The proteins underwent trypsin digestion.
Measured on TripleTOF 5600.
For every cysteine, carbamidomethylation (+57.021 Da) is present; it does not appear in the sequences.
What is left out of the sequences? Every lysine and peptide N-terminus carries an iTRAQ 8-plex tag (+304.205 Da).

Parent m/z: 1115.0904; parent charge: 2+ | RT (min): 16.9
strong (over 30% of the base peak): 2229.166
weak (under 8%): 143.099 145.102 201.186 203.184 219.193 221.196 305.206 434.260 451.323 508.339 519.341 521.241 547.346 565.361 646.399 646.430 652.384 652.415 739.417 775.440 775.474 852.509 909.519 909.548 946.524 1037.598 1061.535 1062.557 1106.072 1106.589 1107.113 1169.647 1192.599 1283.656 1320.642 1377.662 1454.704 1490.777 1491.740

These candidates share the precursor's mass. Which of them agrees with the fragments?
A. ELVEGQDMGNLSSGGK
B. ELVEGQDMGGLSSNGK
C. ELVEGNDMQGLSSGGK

The answer is C. Matches (b and y ions) = 12 for A, 9 for B and 19 for C.

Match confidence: confident
Fragment annotation:
  434.26 b1+
  451.32 y1+
  508.34 y2+
  519.34 a2+
  547.35 b2+
  565.36 y3+
  646.40 b3+
  652.38 y4+
  739.42 y5+
  775.44 b4+
  852.51 y6+
  909.52 y7+
  946.52 b6+
  1037.60 y8+
  1061.54 b7+
  1106.07 prec-H2O++
  1106.59 prec-NH3++
  1192.60 b8+
  1283.66 y10+
  1320.64 b9+
  1377.66 b10+
  1454.70 y12+
  2229.17 prec+